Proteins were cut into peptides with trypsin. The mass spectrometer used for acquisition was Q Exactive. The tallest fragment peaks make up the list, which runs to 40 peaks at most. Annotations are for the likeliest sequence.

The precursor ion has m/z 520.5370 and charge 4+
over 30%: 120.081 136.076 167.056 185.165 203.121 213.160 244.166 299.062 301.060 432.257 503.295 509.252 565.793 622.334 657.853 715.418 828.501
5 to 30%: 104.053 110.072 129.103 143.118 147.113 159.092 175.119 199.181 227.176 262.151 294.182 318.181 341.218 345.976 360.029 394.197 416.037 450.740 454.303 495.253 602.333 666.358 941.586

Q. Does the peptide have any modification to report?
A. No reportable modification.

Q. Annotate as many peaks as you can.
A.
y(1): 175.119
y(2): 262.151
y(4): 432.257
y(5): 503.295
y(6): 666.358
b(9) 2+: 509.252
b(10) 2+: 565.793
b(11) 2+: 622.334
b(12) 2+: 657.853
a(2): 203.121
internal LL-CO: 199.181
internal LL: 227.176
immonium M: 104.053
immonium H: 110.072
immonium Y: 136.076

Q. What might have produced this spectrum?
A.
1. MVLGNHDLHLLAVYAGISR - 99%
Probably co-isolated: VLILNLMPK [z=2] - y(1) 147.113, b(2) 213.160, y(2) 244.166, y(5) 602.333, y(6) 715.418, y(7) 828.501, y(8) 941.586